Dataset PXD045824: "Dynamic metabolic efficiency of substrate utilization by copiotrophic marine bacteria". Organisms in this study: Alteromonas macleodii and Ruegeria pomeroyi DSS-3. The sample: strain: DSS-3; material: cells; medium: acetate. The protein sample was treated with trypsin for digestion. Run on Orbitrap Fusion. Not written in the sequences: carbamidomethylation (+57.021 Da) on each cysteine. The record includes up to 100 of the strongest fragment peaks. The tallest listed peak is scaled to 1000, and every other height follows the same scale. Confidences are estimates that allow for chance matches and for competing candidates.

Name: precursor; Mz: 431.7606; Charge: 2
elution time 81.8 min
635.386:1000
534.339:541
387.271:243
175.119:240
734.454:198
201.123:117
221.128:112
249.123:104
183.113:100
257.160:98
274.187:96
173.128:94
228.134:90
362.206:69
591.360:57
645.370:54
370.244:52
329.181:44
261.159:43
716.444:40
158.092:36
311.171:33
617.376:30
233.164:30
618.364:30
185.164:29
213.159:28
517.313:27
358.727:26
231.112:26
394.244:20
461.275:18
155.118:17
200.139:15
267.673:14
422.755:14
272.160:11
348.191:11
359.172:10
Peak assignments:
158.092 → y1-NH3
173.128 → int(VT-CO)
175.119 → y1
183.113 → int(VT-H2O)
185.164 → int(LV-CO)
200.139 → a3
201.123 → int(VT)
213.159 → int(LV)
221.128 → int(TF-CO)
228.134 → b3
231.112 → int(TF-H2O)
233.164 → int(FL-CO)
249.123 → int(TF)
257.160 → y2-NH3
261.159 → int(FL)
267.673 → y4^2
272.160 → int(AVT)
274.187 → y2
311.171 → b4-H2O
329.181 → b4
348.191 → int(VTF)
358.727 → y6-H2O^2
362.206 → int(TFL)
370.244 → y3-NH3
387.271 → y3
394.244 → y7-H2O^2
422.755 → prec-H2O^2
461.275 → int(VTFL)
517.313 → y4-NH3
534.339 → y4
617.376 → y5-H2O
618.364 → y5-NH3
635.386 → y5
716.444 → y6-H2O
734.454 → y6
Putative IDs:
1. GAVTFLVR, 99%
Modifications: none | Formula: C40H67N11O10 | Calculated monoisotopic mass: 861.5072 Da | Intensity explained: 96% | Bond coverage: 6 of 7 | Source protein: Dihydrolipoyllysine-residue succinyltransferase component of 2-oxoglutarate dehydrogenase complex (sucB, Q5LXC8) | Position in protein: 480-487 | Protein's organism: Ruegeria pomeroyi | Residues the ladder does not order: G1-A2